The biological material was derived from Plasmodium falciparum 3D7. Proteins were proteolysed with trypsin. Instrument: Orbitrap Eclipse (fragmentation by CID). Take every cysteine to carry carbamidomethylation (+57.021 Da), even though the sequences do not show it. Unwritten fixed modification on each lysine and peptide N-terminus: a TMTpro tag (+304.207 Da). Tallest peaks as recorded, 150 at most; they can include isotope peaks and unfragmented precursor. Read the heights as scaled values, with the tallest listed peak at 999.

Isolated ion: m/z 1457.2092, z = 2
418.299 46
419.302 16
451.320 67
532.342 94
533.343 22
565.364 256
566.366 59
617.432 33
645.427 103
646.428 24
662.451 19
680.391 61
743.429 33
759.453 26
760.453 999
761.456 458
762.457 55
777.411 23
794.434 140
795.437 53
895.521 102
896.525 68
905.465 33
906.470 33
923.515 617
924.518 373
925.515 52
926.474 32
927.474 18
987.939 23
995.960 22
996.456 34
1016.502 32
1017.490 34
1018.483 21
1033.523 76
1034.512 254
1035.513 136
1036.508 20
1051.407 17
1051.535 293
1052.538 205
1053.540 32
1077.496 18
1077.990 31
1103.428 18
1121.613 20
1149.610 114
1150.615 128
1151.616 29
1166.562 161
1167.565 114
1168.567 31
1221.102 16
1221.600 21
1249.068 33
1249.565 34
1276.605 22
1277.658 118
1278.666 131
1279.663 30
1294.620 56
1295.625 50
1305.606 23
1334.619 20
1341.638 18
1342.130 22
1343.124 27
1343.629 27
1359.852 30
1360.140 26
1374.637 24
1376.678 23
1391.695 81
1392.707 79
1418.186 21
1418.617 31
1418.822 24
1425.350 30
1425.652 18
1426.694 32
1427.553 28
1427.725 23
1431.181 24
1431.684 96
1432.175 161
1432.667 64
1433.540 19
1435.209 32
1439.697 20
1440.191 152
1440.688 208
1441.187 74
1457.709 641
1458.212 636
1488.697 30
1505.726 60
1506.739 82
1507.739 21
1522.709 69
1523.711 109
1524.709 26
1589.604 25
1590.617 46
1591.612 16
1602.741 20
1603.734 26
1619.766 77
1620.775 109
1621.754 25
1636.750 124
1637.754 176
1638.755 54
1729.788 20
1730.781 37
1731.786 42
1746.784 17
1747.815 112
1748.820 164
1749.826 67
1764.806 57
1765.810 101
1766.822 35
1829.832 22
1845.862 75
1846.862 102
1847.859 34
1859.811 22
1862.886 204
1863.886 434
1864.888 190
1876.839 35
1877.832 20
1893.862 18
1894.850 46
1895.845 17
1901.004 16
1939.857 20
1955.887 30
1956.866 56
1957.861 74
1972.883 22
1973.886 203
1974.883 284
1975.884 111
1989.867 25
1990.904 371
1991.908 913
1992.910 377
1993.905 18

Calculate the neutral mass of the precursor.
Multiplying (m/z − 1.00728) by 2 gives a neutral mass of 2912.404 Da.

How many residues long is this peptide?
Residue count: 19.

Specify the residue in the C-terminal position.
Lysine, K.

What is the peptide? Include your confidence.
INLDYPEQNNNQDQENDNK, 99%

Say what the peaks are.
y1 at 451.320; y2 at 565.364; y3 at 680.391; y4 at 794.434; y6 at 1051.535; y7 at 1166.562; y8 at 1294.620; y10 at 1522.709; y11 at 1636.750; y12 at 1764.806; y13 at 1893.862; y14 at 1990.904; y14²⁺ at 995.960; y15²⁺ at 1077.496; b1 at 418.299; b2 at 532.342; b3 at 645.427; b4 at 760.453; b5 at 923.515; b7 at 1149.610; b13 at 1862.886; y4-NH3 at 777.411; y5-H2O at 905.465; y6-H2O at 1033.523; y6-NH3 at 1034.512; y8-H2O at 1276.605; y12-H2O at 1746.784; y13-NH3 at 1876.839; y14-H2O at 1972.883; b4-NH3 at 743.429; b13-NH3 at 1845.862; a3 at 617.432; a5 at 895.521; a7 at 1121.613; b1 13C at 419.302; b2 13C at 533.343; y2 13C at 566.366; b3 13C at 646.428; b4 13C at 761.456; b4 13C2 at 762.457; y4 13C at 795.437; a5 13C at 896.525; y5-H2O 13C at 906.470; b5 13C at 924.518; b5 13C2 at 925.515; y14²⁺ 13C at 996.456; y6-NH3 13C at 1035.513; y6-NH3 13C2 at 1036.508; y6 13C at 1052.538; y6 13C2 at 1053.540; y15²⁺ 13C at 1077.990; b7 13C at 1150.615; b7 13C2 at 1151.616; y7 13C at 1167.565; y7 13C2 at 1168.567; y8 13C at 1295.625; y10 13C at 1523.711; y10 13C2 at 1524.709; y11 13C at 1637.754; y11 13C2 at 1638.755; y12 13C at 1765.810; y12 13C2 at 1766.822; b13-NH3 13C at 1846.862; b13-NH3 13C2 at 1847.859; b13 13C at 1863.886; b13 13C2 at 1864.888; y13-NH3 13C at 1877.832